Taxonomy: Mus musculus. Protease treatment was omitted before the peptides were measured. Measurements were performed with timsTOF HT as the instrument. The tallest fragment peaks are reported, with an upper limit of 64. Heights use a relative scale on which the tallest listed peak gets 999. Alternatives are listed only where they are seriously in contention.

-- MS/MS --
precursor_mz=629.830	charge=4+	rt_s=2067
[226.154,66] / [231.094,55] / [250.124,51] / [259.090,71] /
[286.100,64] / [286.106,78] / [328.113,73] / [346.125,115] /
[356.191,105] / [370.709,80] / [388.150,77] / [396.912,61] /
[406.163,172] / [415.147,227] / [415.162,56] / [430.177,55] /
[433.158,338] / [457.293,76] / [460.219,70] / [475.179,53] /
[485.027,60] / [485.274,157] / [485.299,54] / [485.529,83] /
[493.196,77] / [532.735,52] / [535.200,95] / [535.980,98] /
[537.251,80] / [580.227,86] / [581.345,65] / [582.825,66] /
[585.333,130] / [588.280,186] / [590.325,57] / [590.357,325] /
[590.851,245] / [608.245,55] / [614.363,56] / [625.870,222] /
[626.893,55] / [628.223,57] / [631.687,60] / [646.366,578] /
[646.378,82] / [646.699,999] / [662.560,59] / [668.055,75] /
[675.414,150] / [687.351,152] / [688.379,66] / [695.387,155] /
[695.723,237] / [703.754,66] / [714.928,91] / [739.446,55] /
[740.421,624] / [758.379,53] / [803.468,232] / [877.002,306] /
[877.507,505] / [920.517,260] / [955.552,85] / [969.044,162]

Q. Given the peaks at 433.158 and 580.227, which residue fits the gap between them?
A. gap=147.069; residue=phenylalanine (F); residue mass=147.068

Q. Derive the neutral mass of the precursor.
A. 2515.291 Da, where the mass equals 4 times (m/z − 1.00728).

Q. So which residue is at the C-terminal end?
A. R (arginine).

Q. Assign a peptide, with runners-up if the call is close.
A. SSEEFPSFGAQVAPKTLPWGPKR, probability 99%

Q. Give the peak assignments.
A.
m/z 457.293: y4
m/z 740.421: y6
m/z 590.357: y10^2
m/z 625.870: y11^2
m/z 675.414: y12^2
m/z 739.446: y13^2
m/z 803.468: y15^2
m/z 535.980: y15^3
m/z 877.002: y16^2
m/z 920.517: y17^2
m/z 969.044: y18^2
m/z 646.366: y18^3
m/z 695.387: y19^3
m/z 433.158: b4
m/z 580.227: b5
m/z 581.345: y10-18^2
m/z 286.106: b3-18
m/z 415.147: b4-18
m/z 226.154: int. PK
m/z 328.113: int. SEE-18
m/z 346.125: int. SEE
m/z 388.150: int. EEF-18
m/z 406.163: int. EEF
m/z 460.219: int. PSFGA
m/z 493.196: int. SEEF
m/z 588.280: int. PSFGAQ
m/z 646.699: y18^3 M+1
m/z 695.723: y19^3 M+1
m/z 877.507: y16^2 M+1

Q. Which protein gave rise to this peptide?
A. Vigilin (Hdlbp, Q8VDJ3), residues 1246 to 1268.